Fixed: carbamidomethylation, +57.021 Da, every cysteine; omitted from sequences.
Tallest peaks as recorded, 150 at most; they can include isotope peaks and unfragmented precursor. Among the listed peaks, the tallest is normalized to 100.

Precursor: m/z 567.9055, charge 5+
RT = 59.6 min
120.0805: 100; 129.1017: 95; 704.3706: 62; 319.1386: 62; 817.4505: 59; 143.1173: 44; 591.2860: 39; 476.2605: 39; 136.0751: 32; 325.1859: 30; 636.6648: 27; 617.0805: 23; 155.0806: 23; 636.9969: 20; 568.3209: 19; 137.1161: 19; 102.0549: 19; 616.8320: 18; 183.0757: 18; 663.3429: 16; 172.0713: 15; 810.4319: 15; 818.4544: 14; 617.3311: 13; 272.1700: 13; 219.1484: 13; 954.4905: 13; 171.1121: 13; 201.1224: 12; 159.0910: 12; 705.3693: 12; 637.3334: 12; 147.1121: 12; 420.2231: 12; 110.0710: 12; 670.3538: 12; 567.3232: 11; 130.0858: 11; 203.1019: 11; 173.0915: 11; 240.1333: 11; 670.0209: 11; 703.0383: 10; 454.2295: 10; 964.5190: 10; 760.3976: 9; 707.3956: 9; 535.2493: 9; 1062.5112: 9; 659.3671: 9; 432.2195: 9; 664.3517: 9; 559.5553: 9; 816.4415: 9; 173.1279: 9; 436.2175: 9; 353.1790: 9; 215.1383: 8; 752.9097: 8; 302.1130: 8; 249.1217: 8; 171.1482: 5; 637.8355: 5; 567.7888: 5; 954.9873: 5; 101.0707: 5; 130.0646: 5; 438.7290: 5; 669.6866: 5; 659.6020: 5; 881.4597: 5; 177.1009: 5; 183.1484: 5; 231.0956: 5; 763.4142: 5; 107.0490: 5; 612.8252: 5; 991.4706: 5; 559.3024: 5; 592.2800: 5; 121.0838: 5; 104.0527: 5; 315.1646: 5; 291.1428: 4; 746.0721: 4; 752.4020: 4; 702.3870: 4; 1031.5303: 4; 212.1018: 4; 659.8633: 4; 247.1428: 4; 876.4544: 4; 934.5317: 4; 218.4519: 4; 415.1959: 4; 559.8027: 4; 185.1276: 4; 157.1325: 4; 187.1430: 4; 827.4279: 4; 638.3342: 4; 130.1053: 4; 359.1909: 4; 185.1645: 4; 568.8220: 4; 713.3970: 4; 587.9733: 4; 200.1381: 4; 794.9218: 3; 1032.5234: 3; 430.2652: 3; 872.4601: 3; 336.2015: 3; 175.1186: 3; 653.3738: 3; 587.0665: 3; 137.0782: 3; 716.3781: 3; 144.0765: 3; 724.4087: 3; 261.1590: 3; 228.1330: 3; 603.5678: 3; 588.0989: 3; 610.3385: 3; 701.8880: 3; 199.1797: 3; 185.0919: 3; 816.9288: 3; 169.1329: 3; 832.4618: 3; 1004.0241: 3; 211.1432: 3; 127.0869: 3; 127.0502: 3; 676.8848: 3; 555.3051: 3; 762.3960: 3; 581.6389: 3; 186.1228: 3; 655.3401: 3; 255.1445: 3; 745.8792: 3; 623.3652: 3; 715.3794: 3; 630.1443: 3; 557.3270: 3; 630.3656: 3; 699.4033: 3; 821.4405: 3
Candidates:
  EAGITEKVVFEQTKVIADNVKDWSK with an M+1 precursor (strong)
Modifications: none; Elemental formula: C127H204N32O41; Neutral mass: 2834.491 Da (M+1 peak)
Assignments:
* 147.11 = y1
* 420.22 = y3
* 535.25 = y4
* 663.34 = y5
* 876.45 = y7
* 438.73 = y7(2+)
* 991.47 = y8
* 1062.51 = y9
* 701.89 = y12(2+)
* 752.40 = y13(2+)
* 816.44 = y14(2+)
* 954.49 = y16(2+)
* 636.66 = y16(3+)
* 1004.02 = y17(2+)
* 669.69 = y17(3+)
* 129.10 = y1-18
* 130.09 = y1-17
* 183.08 = b2-18
* 353.18 = b4-18
* 454.23 = b5-18
* 810.43 = b8-18
* 821.44 = b15-18(2+)
* 102.05 = a1
* 173.09 = a2
* 359.19 = internal TEK
* 101.07 = imm Q
* 120.08 = imm F
* 159.09 = imm W
* 121.08 = imm F M+1
* 130.11 = y1-18 M+1
* 637.00 = y16(3+) M+1
* 637.33 = y16(3+) M+2
* 664.35 = y5 M+1
* 670.02 = y17(3+) M+1
* 670.35 = y17(3+) M+2
* 702.39 = y12(2+) M+1
* 752.91 = y13(2+) M+1
* 954.99 = y16(2+) M+1

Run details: The sample was taken from Homo sapiens. Experimental condition: material: cell lysate; method: SILAC, Q Exactive; silac pair: MCF-10A vs MCF-7. Digested with trypsin. The fragments were produced by HCD.